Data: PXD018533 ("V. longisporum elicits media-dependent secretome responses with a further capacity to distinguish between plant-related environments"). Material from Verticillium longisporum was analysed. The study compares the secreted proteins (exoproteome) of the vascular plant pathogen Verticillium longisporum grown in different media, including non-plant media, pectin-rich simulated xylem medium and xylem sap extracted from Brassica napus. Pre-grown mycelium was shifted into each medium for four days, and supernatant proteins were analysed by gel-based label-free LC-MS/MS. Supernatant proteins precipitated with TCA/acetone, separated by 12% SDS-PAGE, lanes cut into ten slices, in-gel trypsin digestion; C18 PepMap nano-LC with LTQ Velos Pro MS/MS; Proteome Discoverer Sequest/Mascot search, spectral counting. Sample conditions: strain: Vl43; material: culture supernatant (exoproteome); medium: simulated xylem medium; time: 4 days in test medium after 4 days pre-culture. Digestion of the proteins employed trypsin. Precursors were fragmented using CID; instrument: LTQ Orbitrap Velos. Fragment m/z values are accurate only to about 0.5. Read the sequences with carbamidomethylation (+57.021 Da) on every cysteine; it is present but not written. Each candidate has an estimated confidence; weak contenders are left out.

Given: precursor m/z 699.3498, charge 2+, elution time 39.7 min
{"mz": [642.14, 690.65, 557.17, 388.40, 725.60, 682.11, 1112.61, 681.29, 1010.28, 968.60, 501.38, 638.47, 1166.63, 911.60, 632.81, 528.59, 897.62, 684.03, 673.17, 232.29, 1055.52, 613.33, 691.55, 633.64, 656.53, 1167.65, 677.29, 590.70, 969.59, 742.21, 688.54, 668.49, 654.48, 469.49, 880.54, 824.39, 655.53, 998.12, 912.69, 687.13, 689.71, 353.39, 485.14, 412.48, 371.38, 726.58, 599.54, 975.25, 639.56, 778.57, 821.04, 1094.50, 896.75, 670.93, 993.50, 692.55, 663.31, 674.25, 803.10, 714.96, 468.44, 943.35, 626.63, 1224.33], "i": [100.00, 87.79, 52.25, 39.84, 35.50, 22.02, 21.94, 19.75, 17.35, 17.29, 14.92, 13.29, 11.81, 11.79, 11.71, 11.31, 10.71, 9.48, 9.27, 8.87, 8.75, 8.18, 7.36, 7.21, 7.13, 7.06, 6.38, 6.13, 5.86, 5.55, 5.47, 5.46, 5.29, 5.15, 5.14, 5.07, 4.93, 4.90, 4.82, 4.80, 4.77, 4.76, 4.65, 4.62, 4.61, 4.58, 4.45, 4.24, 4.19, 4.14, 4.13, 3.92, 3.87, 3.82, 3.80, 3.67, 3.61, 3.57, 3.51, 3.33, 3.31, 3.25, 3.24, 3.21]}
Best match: N[+0.9840]GLGSGWSHIGVGR [98%]
Molecular formula: C60H92N20O19
Calculated mass: 1396.6848 Da
Precursor error: +0.2 ppm
Bond coverage: 11 of 13
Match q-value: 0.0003
Residues the ladder does not order: G11-V12, G13-R14
What each peak is:
mz,ion
642.14,y13++
690.65,p-H2O++
557.17,y11++
388.40,y4
725.60,y7
1112.61,y11
968.60,y9
501.38,y5
638.47,y6
1166.63,b12
911.60,y8
528.59,y10++
897.62,b9
673.17,b7
232.29,y2
1055.52,y10
613.33,y12++
1167.65,b12 iso1
969.59,y9 iso1
469.49,b6-H2O
880.54,b9-NH3
912.69,y8 iso1
371.38,y4-NH3
726.58,y7 iso1
639.56,y6 iso1
993.50,b10-NH3
674.25,b7 iso1